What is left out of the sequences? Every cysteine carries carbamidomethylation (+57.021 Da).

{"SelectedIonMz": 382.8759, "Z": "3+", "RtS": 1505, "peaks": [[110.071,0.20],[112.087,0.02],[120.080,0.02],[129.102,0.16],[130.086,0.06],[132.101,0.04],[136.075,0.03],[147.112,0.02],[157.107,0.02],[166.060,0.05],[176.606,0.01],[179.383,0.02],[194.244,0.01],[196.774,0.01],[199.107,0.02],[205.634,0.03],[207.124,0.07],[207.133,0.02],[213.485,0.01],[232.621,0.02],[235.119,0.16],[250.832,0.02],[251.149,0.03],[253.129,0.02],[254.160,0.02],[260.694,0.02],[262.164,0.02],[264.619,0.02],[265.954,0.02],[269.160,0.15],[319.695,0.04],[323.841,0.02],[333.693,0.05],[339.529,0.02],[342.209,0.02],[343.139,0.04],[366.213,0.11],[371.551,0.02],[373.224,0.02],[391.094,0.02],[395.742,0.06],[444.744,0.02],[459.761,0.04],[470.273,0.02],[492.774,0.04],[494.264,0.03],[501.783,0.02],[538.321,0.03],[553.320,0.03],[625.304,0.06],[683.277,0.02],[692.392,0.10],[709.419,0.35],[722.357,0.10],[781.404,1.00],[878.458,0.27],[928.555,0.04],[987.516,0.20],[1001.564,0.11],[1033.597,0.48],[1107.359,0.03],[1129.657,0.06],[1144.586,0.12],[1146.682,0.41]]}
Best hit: RPRQQDPHL (0.99)
Elemental formula: C48H79N19O14
Calculated mass: 1145.6054 Da
Error: +0.4 ppm
Backbone bonds with an ion: 7 of 8
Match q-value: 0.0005
From protein: Leukocyte receptor cluster member 1 (LENG1, Q96BZ8)
Residues: 254-262
Protein's organism: Homo sapiens
Observed mass: 1145.606 Da
Order taken from the database: R1-P2
Interpreted peaks: 110.071 -> imm(H), 112.087 -> imm(R-NH3), 132.101 -> y1+, 205.634 -> b3++, 251.149 -> y2-H2O+, 254.160 -> b2+, 269.160 -> y2+, 333.693 -> b5++, 366.213 -> y3+, 538.321 -> b4+, 625.304 -> internal PRQQD, 722.357 -> internal PRQQDP, 781.404 -> b6+, 878.458 -> b7+

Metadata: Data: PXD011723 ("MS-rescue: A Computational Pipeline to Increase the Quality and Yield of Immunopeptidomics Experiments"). Biological source: Homo sapiens. The peptides were analyzed without enzymatic digestion. What were the spectra measured on? Orbitrap Fusion Lumos.